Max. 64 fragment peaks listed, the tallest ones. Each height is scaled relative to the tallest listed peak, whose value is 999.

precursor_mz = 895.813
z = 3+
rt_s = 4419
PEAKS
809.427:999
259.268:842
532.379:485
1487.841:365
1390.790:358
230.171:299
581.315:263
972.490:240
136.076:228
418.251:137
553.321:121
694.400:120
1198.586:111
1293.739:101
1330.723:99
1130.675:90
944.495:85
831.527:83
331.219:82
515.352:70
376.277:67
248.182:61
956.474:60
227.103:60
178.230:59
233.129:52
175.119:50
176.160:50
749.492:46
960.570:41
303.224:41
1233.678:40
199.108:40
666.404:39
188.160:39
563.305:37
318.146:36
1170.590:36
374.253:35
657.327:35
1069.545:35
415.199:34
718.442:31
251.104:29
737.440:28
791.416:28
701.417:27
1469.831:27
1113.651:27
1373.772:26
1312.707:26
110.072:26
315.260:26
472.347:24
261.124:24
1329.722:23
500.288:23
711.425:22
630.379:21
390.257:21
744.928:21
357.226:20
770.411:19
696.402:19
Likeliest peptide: [+229.1629]-TSYIDYPEPPYGLEIADK[+229.1629]R (prob. 0.99)
Chemical formula: C118[13C]8H191N25[15N]2O37 | Calculated monoisotopic mass: 2684.4103 Da | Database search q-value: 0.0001 | Protein match: Uncharacterized protein YtlQ (ytlQ, O34471) | Measured neutral mass: 2684.417 Da | Stretches of unproven order: G12-L13, A16-D17
Labelled peaks: 136.076 = immonium Y, 175.119 = y1, 199.108 = internal PE-CO, 227.103 = internal PE, 230.171 = tag ion, 233.129 = internal YP-CO, 251.104 = internal SY, 261.124 = internal YP, 303.224 = a1, 318.146 = internal PYG, 331.219 = b1, 390.257 = a2, 415.199 = internal PPYG, 418.251 = b2, 515.352 = y2-NH3, 532.379 = y2, 553.321 = a3, 563.305 = b3-H2O, 581.315 = b3, 630.379 = y3-NH3, 657.327 = internal PPYGLE, 666.404 = a4, 694.400 = b4, 701.417 = y4-NH3, 718.442 = y4, 791.416 = b5-H2O, 809.427 = b5, 831.527 = y5, 944.495 = a6, 960.570 = y6, 972.490 = b6, 1069.545 = b7, 1113.651 = y8-NH3, 1130.675 = y8, 1170.590 = a8, 1198.586 = b8, 1293.739 = y9, 1373.772 = y10-NH3, 1390.790 = y10, 1469.831 = y11-H2O, 1487.841 = y11

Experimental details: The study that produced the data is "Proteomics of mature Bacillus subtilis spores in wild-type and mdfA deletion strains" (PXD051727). The sample is from Bacillus subtilis PY79. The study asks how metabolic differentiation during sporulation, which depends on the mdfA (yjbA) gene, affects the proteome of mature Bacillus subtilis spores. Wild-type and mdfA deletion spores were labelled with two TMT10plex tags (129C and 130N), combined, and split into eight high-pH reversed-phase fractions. The sample: strain: PY79; material: mature spores; extract: high pH reversed-phase peptide fraction; fraction: 4. The digest was prepared with trypsin. MS used: Orbitrap Fusion.